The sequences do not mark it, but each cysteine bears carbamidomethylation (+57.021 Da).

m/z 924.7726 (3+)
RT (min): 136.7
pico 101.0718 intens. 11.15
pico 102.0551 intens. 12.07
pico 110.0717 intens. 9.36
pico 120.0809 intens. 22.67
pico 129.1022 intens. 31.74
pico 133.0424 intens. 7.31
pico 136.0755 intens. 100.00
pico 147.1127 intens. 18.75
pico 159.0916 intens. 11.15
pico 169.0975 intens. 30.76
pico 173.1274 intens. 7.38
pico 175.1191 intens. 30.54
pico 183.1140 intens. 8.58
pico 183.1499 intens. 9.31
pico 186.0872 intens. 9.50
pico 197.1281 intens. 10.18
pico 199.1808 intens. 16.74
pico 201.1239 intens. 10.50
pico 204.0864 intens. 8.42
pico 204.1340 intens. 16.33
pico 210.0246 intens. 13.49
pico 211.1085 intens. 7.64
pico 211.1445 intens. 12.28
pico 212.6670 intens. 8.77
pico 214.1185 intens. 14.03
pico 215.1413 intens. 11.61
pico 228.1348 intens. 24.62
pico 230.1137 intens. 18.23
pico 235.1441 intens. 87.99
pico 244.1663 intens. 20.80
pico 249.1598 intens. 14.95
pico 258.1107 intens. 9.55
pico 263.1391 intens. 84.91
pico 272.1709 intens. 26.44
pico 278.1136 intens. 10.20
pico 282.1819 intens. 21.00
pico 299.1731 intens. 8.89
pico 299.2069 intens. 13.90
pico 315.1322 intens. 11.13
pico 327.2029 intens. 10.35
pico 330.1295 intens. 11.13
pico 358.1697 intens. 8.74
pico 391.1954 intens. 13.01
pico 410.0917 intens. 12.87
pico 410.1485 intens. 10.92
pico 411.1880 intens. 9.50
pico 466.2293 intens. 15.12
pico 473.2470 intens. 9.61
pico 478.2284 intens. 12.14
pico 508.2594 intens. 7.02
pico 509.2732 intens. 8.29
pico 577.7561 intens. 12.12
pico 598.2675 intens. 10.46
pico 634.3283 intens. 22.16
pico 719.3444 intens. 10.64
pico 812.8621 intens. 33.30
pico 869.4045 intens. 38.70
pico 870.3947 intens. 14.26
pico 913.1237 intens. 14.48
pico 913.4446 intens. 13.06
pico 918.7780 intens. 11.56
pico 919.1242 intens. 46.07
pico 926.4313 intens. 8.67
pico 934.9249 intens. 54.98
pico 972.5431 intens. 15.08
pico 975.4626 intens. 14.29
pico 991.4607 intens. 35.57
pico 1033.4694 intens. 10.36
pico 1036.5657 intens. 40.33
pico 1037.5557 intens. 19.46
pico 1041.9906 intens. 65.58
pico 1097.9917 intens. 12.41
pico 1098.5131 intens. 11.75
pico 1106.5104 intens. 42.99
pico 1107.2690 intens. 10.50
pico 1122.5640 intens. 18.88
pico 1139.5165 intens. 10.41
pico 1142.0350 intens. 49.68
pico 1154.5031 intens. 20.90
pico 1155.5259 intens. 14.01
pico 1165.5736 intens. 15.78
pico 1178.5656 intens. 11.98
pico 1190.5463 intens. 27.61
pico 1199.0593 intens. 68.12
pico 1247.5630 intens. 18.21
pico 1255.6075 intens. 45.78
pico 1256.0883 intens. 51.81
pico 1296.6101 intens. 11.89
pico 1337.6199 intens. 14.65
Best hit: VYLNAETLMLNIQDEEFDRSSER 99%
Formula: C118H186N32O43S
Monoisotopic mass: 2771.3072 Da
Intensity explained: 53%
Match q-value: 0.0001
Source protein: Uncharacterized protein (DPMN_130407, A0A9D4H4M4)
Position in protein: 30-52
Assignments:
* 101.07 = Q immonium
* 102.06 = E immonium
* 120.08 = F immonium
* 136.08 = Y immonium
* 175.12 = y1
* 186.09 = int NA
* 228.13 = int LN
* 235.14 = a2
* 263.14 = b2
* 299.17 = int LNA
* 315.13 = int NAE
* 391.20 = y3
* 473.25 = b4-NH3
* 478.23 = y4
* 577.76 = y9^2
* 634.33 = y5
* 812.86 = y13^2
* 869.40 = y14^2
* 918.78 = precursor-H2O^3
* 934.92 = y15^2
* 991.46 = y16^2
* 1033.47 = y17-NH3^2
* 1041.99 = y17^2
* 1097.99 = y18-NH3^2
* 1106.51 = y18^2
* 1142.04 = y19^2
* 1154.50 = y9
* 1190.55 = y20-NH3^2
* 1199.06 = y20^2
* 1255.61 = y21^2

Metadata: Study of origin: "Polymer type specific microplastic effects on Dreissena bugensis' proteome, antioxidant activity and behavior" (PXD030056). Derived from Dreissena rostriformis bugensis. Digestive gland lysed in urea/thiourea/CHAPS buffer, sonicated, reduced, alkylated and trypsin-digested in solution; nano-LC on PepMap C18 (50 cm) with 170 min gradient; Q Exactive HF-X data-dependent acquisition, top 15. The sample: material: digestive gland. The digestion used trypsin. Spectrometer: Q Exactive HF-X.